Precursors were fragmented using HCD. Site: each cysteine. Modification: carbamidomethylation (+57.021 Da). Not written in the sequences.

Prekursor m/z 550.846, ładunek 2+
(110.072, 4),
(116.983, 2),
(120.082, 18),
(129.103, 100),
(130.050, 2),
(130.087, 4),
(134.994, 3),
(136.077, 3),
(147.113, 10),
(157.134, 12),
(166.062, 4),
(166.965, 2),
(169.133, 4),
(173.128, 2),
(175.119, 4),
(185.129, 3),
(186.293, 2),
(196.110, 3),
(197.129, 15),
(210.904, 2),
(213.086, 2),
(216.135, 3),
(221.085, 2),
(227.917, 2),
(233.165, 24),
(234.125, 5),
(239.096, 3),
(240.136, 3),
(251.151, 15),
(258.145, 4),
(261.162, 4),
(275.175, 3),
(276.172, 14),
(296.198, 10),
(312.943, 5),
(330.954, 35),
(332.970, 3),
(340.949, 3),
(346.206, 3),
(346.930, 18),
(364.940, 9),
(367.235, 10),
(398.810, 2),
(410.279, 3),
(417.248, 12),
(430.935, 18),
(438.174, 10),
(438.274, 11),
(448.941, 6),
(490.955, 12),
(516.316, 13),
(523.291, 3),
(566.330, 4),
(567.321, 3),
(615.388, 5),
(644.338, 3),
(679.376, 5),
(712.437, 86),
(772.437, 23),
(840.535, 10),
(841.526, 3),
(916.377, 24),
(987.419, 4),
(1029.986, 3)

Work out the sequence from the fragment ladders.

Precursor neutral mass is 1099.677 Da (m/z 550.846, charge state 2+).

y series, C-terminal residue first, counted from water plus a proton (19.018):
y1 147.113: +128.095 = K
y2 275.175: +128.062 = Q
y3 346.206: +71.031 = A
y4 417.248: +71.042 = A
y5 516.316: +99.068 = V
y6 615.388: +99.072 = V
y7 712.437: +97.049 = P
y8 840.535: +128.098 = K
Delta mass, final y ion to intact peptide (MH+): 260.15 = possibly F + L/I (order not shown)

Result: <gap 260.15>KPVVAAQK, incomplete where a mass is shown.

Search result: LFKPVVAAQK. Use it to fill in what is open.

Gap 260.15 -> LF (260.152)
Whole peptide: calculated 1099.675 Da, measured 1099.677.

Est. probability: 99%
Marked peaks: 120.082: imm(F), 129.103: y1-H2O, 130.087: y1-NH3, 147.113: y1, 233.165: a2, 258.145: y2-NH3, 261.162: b2, 275.175: y2, 296.198: int. PVV, 346.206: y3, 367.235: int. PVVA, 417.248: y4, 438.274: int. PVVAA, 516.316: y5, 566.330: int. PVVAAQ, 615.388: y6, 712.437: y7, 840.535: y8